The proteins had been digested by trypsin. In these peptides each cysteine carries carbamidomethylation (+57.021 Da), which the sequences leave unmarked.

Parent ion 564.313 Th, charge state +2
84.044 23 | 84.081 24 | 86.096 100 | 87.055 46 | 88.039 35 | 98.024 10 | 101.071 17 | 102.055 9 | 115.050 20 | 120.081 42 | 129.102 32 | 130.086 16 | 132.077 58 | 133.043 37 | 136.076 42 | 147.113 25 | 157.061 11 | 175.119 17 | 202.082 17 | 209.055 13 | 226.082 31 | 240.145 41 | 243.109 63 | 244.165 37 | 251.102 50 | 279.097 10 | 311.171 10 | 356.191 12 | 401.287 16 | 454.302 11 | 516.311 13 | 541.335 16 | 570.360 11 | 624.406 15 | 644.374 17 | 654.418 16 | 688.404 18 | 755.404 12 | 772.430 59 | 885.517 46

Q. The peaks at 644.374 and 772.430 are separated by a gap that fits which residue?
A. Difference 128.056, in line with glutamine (Q) (residue mass 128.059).

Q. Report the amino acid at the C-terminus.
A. Residue: arginine (R).

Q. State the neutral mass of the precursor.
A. 1126.611 Da, where the mass equals 2 times (m/z − 1.00728).

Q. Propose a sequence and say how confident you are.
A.
- NQIQQDILR - near certain

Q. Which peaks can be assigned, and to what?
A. 86.10 = immonium L/I, 243.11 = b2, 772.43 = y6, 87.06 = a1, 885.52 = y7, 88.04 = immonium D, 226.08 = b2-NH3, 84.04 = immonium Q-NH3, 175.12 = y1, 644.37 = y5, 101.07 = immonium Q, 401.29 = y3, 516.31 = y4, 755.40 = y6-NH3, 356.19 = b3

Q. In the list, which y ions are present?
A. y1, y3, y4, y5, y6 and y7.

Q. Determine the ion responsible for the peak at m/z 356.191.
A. Peak m/z 356.191 -> b3: the first 3 residues (NQI), charge 1+.

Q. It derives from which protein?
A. Riboflavin biosynthesis protein (B0X69_03680, A0A2A6T345, Helicobacter pylori), residues 266 to 274; the same sequence is also encoded elsewhere (other genes: 20).